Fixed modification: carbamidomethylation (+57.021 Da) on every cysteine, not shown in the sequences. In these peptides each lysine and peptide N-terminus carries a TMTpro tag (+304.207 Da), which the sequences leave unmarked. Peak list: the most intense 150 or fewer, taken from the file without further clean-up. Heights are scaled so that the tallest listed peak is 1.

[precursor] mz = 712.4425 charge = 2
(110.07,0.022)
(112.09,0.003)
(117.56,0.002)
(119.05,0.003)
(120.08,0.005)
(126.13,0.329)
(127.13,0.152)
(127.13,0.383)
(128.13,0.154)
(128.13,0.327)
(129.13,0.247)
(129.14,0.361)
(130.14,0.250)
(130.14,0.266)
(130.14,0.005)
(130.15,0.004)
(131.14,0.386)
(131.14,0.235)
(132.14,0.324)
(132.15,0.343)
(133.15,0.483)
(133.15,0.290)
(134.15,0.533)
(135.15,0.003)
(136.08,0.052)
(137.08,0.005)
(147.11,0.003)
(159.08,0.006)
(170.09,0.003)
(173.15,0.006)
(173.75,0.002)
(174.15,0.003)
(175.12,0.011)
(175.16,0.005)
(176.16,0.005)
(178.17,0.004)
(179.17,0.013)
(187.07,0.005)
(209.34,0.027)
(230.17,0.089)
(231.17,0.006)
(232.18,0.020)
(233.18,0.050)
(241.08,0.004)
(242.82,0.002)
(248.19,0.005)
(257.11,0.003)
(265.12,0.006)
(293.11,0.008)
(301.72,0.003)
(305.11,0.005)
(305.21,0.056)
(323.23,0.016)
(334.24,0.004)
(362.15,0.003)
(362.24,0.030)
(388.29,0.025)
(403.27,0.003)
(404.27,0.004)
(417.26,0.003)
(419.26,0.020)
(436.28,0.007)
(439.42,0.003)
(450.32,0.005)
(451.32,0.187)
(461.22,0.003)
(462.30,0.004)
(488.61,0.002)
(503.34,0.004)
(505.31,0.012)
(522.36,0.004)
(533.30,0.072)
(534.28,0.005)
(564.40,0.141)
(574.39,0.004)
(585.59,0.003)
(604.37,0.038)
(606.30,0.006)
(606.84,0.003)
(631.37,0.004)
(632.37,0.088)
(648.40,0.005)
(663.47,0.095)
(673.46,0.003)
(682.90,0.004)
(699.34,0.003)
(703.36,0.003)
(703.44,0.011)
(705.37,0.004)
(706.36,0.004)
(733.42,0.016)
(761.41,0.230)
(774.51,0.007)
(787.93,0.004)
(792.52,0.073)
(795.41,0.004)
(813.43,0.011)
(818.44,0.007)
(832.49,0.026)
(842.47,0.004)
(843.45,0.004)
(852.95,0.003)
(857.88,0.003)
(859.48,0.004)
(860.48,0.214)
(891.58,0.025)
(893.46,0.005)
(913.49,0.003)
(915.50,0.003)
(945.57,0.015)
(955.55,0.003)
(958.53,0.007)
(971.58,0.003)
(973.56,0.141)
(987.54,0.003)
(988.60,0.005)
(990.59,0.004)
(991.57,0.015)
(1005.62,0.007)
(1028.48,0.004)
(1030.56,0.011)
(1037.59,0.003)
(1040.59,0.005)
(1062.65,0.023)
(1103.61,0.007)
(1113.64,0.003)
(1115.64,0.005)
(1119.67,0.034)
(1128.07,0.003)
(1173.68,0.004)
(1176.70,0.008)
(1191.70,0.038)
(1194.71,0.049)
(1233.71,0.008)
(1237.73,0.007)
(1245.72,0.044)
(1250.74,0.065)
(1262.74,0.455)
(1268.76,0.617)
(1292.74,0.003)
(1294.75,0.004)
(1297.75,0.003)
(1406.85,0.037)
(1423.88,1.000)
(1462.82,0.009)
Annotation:
mz,ion
126.13,tag reporter
127.13,tag reporter
127.13,tag reporter
128.13,tag reporter
128.13,tag reporter
129.13,tag reporter
129.14,tag reporter
130.14,tag reporter
130.14,tag reporter
130.14,tag reporter
130.15,tag reporter
131.14,tag reporter
131.14,tag reporter
132.14,tag reporter
132.15,tag reporter
133.15,tag reporter
133.15,tag reporter
134.15,tag reporter
135.15,tag reporter
305.21,cleaved tag
334.24,a1
362.24,b1
419.26,b2
451.32,y1
505.31,a3
533.30,b3
564.40,y2
604.37,a4
632.37,b4
663.47,y3
703.44,parent-H2O++
733.42,a5
761.41,b5
774.51,y4-H2O
792.52,y4
832.49,a6
842.47,b6-H2O
843.45,b6-NH3
860.48,b6
891.58,y5
945.57,a7
955.55,b7-H2O
973.56,b7
988.60,y6-NH3
1005.62,y6
1062.65,y7
1423.88,parent
Interpretation: GGNVEVLK (prob. 99%)
PTMs: only the fixed ones
Chemical formula: C51[13C]14H112N12[15N]4O18
Intensity explained: 79%
Cleavages seen: 7 of 7
From protein: Ankyrin repeat domain-containing protein 1 (ANKRD1, A0A9F2MYA0)
Residues: 196-203
Organism: Python bivittatus
Measured neutral mass: 1422.870 Da

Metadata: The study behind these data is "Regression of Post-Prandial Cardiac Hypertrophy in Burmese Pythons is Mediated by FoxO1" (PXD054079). Source species: Python bivittatus. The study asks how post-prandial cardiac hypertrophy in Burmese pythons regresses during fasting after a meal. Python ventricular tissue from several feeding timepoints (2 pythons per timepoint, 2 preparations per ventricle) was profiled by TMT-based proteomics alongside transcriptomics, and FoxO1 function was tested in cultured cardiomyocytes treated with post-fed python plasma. Sample details: material: heart ventricle tissue; mixed: pooled feeding timepoints (TMT multiplex). Protein cleavage by trypsin. Instrument used: Q Exactive HF-X. Where isotope peaks gave a fragment's charge, it was converted to its singly charged m/z.